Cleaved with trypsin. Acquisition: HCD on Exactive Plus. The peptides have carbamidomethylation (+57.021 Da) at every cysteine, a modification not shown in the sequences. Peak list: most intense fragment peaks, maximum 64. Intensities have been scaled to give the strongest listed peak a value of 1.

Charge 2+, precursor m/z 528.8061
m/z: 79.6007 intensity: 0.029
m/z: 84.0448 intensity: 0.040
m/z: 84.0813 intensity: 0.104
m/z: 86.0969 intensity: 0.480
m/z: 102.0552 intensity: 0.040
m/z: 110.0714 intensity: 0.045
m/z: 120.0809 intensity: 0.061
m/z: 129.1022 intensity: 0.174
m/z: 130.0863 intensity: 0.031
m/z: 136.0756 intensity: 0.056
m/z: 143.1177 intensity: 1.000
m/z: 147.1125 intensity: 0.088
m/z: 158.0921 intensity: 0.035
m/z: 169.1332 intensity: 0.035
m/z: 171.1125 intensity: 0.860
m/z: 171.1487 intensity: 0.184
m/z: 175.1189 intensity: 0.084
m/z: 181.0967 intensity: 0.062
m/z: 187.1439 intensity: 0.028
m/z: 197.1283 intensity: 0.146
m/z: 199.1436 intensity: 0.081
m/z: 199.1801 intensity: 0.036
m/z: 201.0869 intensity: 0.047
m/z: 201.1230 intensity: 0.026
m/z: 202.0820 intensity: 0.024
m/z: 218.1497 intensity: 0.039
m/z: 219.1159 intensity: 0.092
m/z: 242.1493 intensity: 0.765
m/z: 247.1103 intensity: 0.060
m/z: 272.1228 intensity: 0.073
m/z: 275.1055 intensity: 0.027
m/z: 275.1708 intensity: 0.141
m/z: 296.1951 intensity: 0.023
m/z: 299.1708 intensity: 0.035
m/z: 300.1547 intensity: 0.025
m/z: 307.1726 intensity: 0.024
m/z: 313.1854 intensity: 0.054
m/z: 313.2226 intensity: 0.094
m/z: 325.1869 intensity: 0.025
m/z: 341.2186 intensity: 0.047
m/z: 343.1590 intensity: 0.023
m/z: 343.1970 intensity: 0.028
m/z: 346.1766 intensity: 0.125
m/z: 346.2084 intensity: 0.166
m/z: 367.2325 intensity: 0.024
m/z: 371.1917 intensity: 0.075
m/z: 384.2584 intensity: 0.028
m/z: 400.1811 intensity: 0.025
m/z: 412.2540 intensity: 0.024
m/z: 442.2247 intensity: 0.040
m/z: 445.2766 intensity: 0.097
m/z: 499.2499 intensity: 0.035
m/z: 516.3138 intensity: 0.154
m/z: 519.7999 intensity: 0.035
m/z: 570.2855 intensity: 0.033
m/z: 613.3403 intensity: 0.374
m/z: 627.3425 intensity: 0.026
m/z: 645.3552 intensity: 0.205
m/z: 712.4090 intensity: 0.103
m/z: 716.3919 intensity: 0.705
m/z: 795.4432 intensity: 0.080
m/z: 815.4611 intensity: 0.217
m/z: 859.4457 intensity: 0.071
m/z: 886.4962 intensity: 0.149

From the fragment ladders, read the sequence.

Charge 2+ and m/z 528.8061 put the neutral mass of the precursor at 1055.598 Da.

The y ladder begins at 19.018 (water plus a proton) and is read from the C-terminus:
y1 147.1125: +128.0947 = K
y2 218.1497: +71.0372 = A
y3 275.1708: +57.0211 = G
y4 346.2084: +71.0376 = A
y5 445.2766: +99.0682 = V
y6 516.3138: +71.0372 = A
y7 645.3552: +129.0414 = E
y8 716.3919: +71.0367 = A
y9 815.4611: +99.0692 = V
y10 886.4962: +71.0351 = A
Taking the last y ion from MH+ leaves 170.11 = possibly A + V, or G + L/I

In the b series, reading runs from the N-terminus and begins at a proton (1.007):
b2 171.1125: +170.1052 = possibly A + V, or G + L/I
b3 242.1493: +71.0368 = A
b4 341.2186: +99.0693 = V
b5 412.2540: +71.0354 = A

Combined: [170.1052 Da]AVAEAVAGAK. These steps give only the mass of each gap.

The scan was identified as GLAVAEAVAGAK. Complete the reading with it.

GL weighs 170.106, for the gap of 170.1052.
Peptide mass: 1055.598 Da (calculated).

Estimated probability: 0.99
Fragment annotation: 84.04 [Imm-E-18] | 84.08 [Imm-K-17] | 86.10 [Imm-L/I] | 102.06 [Imm-E] | 129.10 [y1-18] | 130.09 [y1-17] | 143.12 [a2] | 147.11 [y1] | 171.11 [b2] | 201.09 [int. AE] | 201.12 [y2-17] | 218.15 [y2] | 242.15 [b3] | 272.12 [int. AEA] | 275.17 [y3] | 299.17 [int. AVAG] | 300.15 [int. VAE] | 313.22 [a4] | 341.22 [b4] | 346.21 [y4] | 371.19 [int. AVAE] | 384.26 [a5] | 412.25 [b5] | 445.28 [y5] | 516.31 [y6] | 519.80 [precursor-18(2+)] | 627.34 [y7-18] | 645.36 [y7] | 716.39 [y8] | 815.46 [y9] | 886.50 [y10]
Looks chimeric with: VVM(+15.99)VPNLGGR [z=2] - 175.12 [y1] | 199.14 [b2] | 346.18 [b3] | 613.34 [y6] | 712.41 [y7] | 859.45 [y8]